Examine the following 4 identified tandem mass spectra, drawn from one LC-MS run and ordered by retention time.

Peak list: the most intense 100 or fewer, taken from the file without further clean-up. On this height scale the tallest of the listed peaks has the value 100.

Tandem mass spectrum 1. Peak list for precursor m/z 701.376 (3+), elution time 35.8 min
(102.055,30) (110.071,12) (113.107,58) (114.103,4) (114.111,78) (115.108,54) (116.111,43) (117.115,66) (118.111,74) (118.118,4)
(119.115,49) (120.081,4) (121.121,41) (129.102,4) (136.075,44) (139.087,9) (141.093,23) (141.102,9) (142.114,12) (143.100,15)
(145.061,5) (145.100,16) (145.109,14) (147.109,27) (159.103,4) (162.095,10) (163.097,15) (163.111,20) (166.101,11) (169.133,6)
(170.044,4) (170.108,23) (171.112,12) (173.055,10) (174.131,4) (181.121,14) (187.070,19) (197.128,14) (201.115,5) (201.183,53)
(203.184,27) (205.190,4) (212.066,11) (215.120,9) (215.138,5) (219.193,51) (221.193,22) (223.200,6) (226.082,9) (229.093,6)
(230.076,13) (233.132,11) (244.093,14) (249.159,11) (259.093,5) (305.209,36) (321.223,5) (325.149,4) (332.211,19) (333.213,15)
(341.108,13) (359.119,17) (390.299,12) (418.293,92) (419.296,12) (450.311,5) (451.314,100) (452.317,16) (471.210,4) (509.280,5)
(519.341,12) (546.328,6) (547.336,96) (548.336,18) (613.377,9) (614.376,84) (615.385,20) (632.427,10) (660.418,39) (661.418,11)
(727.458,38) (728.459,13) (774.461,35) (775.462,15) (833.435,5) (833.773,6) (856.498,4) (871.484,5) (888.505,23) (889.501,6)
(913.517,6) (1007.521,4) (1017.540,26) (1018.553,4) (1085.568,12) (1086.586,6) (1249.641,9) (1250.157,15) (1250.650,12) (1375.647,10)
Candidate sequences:
  [+304.2054]-IEINNEN[+0.9840]GGELYK[+304.2054] (prob. 90%)
Mods: an iTRAQ 8-plex tag on the N-terminus, deamidation on N7 and an iTRAQ 8-plex tag on K13
Explained intensity: 69%
Organism: Trichinella pseudospiralis
Peak annotations: 451.314 y1, 547.336 b2, 418.293 b1, 614.376 y2, 114.111 tag reporter, 118.111 tag reporter, 117.115 tag reporter, 113.107 tag reporter, 115.108 tag reporter, 119.115 tag reporter, 136.075 Imm-Y, 116.111 tag reporter, 121.121 tag reporter, 660.418 b3, 727.458 y3, 305.209 whole tag, 774.461 b4, 102.055 Imm-E, 1017.540 b6, 888.505 b5, 615.385 y2 M+1, 187.070 int GE, 548.336 b2 M+1, 359.119 int NEN[+0.9840], 452.317 y1 M+1, 775.462 b4 M+1, 244.093 int NE, 230.076 int N[+0.9840]GG, 341.108 int NEN[+0.9840]-H2O, 728.459 y3 M+1, 390.299 a1, 1085.568 y7, 419.296 b1 M+1, 519.341 a2, 661.418 b3 M+1, 173.055 int N[+0.9840]G, 632.427 a3, 1375.647 b10, 226.082 int NE-H2O, 229.093 int NN, 889.501 b5 M+1, 913.517 y5, 145.061 int N[+0.9840]G-CO, 871.484 b5-NH3, 856.498 y4, 114.103 tag reporter, 118.118 tag reporter

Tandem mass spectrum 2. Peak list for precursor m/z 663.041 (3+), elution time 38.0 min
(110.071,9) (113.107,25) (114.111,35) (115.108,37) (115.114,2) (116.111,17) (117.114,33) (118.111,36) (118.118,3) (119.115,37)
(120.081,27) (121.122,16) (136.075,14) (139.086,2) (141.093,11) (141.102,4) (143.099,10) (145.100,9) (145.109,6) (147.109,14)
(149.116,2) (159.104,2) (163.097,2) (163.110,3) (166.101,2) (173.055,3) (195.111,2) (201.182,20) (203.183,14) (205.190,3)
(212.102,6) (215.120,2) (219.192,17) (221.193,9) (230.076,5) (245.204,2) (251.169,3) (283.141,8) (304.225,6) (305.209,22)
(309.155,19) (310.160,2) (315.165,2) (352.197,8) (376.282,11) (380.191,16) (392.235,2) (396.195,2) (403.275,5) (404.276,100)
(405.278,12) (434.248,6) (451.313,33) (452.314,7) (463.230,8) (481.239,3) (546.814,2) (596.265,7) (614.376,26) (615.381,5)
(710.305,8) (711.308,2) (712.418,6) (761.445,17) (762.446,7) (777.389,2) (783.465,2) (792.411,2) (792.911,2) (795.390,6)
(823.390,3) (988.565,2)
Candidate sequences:
  [+304.2054]-VPPNATN[+0.9840]GGLFYK[+304.2054] (prob. 90%)
Mods: an iTRAQ 8-plex tag on the N-terminus, deamidation on N7 and an iTRAQ 8-plex tag on K13
Explained intensity: 70%
Organism: Trichinella pseudospiralis
Peak annotations: 404.276 b1, 115.108 tag reporter, 119.115 tag reporter, 118.111 tag reporter, 114.111 tag reporter, 451.313 y1, 117.114 tag reporter, 614.376 y2, 113.107 tag reporter, 305.209 whole tag, 309.155 int PPN, 116.111 tag reporter, 761.445 y3, 380.191 int PPNA, 121.122 tag reporter, 136.075 Imm-Y, 405.278 b1 M+1, 376.282 a1, 596.265 int PPNATN[+0.9840], 762.446 y3 M+1, 452.314 y1 M+1, 212.102 int PN, 712.418 b4, 615.381 y2 M+1, 230.076 int N[+0.9840]GG, 173.055 int N[+0.9840]G, 118.118 tag reporter, 481.239 int GLFY, 115.114 tag reporter, 195.111 int PP, 988.565 y6, 783.465 b5, 792.911 y12++ M+1, 792.411 y12++, 310.160 int PPN M+1

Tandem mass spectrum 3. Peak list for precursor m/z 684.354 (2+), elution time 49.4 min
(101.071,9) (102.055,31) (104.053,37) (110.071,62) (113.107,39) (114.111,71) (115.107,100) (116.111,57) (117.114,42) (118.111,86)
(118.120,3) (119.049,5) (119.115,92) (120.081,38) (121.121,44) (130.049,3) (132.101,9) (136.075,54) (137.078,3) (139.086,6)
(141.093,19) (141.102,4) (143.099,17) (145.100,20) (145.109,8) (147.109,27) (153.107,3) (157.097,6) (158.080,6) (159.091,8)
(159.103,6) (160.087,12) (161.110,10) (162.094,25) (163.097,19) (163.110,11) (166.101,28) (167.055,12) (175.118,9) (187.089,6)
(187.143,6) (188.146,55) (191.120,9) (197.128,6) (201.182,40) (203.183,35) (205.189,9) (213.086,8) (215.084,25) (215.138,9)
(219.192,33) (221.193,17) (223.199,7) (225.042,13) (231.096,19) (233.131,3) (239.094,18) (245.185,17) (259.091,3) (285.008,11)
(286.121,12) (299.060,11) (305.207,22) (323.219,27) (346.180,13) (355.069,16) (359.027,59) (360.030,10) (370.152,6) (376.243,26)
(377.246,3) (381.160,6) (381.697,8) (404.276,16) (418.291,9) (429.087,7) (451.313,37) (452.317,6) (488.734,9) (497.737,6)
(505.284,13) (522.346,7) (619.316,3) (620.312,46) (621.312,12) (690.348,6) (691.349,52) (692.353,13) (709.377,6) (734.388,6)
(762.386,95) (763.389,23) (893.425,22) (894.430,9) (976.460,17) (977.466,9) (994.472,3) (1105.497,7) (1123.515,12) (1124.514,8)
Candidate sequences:
  [+304.2054]-AEDAAMTELL (prob. 99%)
Mods: an iTRAQ 8-plex tag on the N-terminus
Explained intensity: 50%
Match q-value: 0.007
Peptide ends: one end was not made by the enzyme
Peak annotations: 115.107 tag reporter, 762.386 b5, 119.115 tag reporter, 118.111 tag reporter, 114.111 tag reporter, 116.111 tag reporter, 691.349 b4, 620.312 b3, 121.121 tag reporter, 117.114 tag reporter, 113.107 tag reporter, 104.053 Imm-M, 102.055 Imm-E, 376.243 b1, 763.389 b5 M+1, 305.207 whole tag, 893.425 b6, 245.185 y2, 976.460 b7-H2O, 505.284 b2, 692.353 b4 M+1, 621.312 b3 M+1, 1123.515 b8, 977.466 b7-H2O M+1, 132.101 y1, 894.430 b6 M+1, 1124.514 b8 M+1, 1105.497 b8-H2O, 734.388 a5, 377.246 b1 M+1, 994.472 b7, 118.120 tag reporter

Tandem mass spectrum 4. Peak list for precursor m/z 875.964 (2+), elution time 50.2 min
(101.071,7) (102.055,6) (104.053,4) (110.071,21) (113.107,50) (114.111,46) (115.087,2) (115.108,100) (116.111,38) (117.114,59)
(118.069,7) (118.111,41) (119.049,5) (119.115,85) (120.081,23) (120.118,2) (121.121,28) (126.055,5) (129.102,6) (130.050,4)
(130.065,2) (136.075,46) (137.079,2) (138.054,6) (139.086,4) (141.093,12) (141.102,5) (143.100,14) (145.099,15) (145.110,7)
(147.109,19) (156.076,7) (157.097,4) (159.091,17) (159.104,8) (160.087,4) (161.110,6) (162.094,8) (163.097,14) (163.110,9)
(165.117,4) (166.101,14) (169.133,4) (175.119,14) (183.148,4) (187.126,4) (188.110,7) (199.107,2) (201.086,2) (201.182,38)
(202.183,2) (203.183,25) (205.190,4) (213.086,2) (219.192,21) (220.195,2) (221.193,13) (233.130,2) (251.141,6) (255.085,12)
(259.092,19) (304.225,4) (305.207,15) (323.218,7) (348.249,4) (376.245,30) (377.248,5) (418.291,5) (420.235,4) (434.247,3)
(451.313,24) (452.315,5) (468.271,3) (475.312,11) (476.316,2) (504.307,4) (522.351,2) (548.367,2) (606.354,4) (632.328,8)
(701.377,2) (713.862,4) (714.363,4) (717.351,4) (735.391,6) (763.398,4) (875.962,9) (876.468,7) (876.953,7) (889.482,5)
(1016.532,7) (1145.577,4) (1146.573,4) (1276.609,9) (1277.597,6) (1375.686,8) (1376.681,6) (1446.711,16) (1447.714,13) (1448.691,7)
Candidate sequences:
  [+304.2054]-AVMEWIQQSAQR (prob. 99%)
Mods: an iTRAQ 8-plex tag on the N-terminus
Explained intensity: 50%
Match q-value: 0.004
Organism: Trichinella pseudospiralis
Peptide ends: one end was not made by the enzyme
Peak annotations: 115.108 tag reporter, 119.115 tag reporter, 117.114 tag reporter, 113.107 tag reporter, 114.111 tag reporter, 118.111 tag reporter, 116.111 tag reporter, 376.245 b1, 121.121 tag reporter, 159.091 Imm-W, 175.119 y1, 475.312 b2, 1276.609 y10, 875.962 prec++, 1375.686 y11, 101.071 Imm-Q, 876.468 prec++ M+1, 1016.532 y8, 102.055 Imm-E, 1376.681 y11 M+1, 735.391 b4, 377.248 b1 M+1, 717.351 y6, 606.354 b3, 104.053 Imm-M, 348.249 a1, 1145.577 y9, 1146.573 y9 M+1, 476.316 b2 M+1, 120.118 tag reporter

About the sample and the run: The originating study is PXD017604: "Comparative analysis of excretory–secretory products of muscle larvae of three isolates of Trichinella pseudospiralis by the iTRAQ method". The sample was prepared from Trichinella pseudospiralis. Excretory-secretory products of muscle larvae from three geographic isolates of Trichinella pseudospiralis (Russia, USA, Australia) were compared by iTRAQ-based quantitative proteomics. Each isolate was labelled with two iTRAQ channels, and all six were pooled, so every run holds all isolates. ES proteins digested enzymatically, labelled with iTRAQ (113/117 USA, 114/118 AUS, 115/119 RUS), pooled and fractionated; LC-MS/MS on Q Exactive. The protease used was trypsin. Acquisition was done on Q Exactive.